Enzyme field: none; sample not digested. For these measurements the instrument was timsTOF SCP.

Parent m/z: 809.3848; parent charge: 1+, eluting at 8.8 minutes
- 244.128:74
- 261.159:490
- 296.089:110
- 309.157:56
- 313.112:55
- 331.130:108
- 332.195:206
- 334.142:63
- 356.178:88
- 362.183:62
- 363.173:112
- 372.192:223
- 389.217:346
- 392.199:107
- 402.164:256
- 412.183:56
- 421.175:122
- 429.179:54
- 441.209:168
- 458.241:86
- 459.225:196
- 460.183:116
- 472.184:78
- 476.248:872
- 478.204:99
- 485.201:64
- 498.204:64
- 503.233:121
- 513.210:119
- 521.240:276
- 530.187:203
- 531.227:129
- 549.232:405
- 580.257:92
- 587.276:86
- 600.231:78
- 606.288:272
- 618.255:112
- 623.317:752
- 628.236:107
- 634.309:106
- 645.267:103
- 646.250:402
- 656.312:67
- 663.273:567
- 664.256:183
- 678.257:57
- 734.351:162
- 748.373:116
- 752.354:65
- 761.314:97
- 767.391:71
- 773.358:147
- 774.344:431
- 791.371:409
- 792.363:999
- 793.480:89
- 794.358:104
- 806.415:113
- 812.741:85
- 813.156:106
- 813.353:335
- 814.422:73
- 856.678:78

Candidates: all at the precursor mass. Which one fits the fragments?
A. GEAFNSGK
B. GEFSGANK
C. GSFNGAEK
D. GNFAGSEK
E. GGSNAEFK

Selected: B, GEFSGANK. The matched b and y ions number 3 for A, 11 for B, 2 for C, 3 for D and 2 for E.

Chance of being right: 0.99
What each peak is: 261.159 (y2+), 332.195 (y3+), 389.217 (y4+), 476.248 (y5+), 623.317 (y6+), 752.354 (y7+), 334.142 (b3+), 421.175 (b4+), 478.204 (b5+), 549.232 (b6+), 663.273 (b7+), 372.192 (y4-NH3+), 458.241 (y5-H2O+), 459.225 (y5-NH3+), 606.288 (y6-NH3+), 734.351 (y7-H2O+), 460.183 (b5-H2O+), 531.227 (b6-H2O+), 645.267 (b7-H2O+), 646.250 (b7-NH3+), 521.240 (a6+), 791.371 (p-H2O+), 792.363 (p-NH3+), 363.173 (int FSGA)